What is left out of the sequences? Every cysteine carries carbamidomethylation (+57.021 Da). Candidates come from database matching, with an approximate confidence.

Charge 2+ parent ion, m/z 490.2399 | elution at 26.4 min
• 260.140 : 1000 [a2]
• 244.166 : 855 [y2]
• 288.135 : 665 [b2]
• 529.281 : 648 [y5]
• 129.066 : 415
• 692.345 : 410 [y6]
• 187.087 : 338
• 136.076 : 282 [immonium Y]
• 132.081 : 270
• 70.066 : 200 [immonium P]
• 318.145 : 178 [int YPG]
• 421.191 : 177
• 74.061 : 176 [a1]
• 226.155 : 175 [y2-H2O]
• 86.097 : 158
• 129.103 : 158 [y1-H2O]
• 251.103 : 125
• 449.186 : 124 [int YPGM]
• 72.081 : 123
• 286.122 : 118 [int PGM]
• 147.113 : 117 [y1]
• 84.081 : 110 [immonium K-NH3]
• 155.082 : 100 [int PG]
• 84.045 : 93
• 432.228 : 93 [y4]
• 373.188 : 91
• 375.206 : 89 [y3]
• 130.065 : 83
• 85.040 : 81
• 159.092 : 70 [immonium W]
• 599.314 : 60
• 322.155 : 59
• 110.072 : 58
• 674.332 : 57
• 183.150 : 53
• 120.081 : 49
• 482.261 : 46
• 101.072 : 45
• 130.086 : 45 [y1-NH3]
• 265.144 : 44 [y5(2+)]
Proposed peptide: TWYPGMPK
Reliability: 99%
Error: +2.0 ppm
Explained intensity: 70%
From protein: Apolipoprotein R isoform X1 (LOC103657664, A0A8M1GBS8)
Observed mass: 978.465 Da

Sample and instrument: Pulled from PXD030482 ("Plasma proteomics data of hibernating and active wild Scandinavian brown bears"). The specimen is from Ursus arctos arctos. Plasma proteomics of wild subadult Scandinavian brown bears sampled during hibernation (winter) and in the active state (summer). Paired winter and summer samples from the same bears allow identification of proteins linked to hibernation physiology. Conditions of this sample: material: blood plasma (EDTA); extract: 50K MWCO filter permeate. Proteins were cut into peptides with trypsin. Mass spectrometer: Q Exactive HF. Fragmentation method: HCD.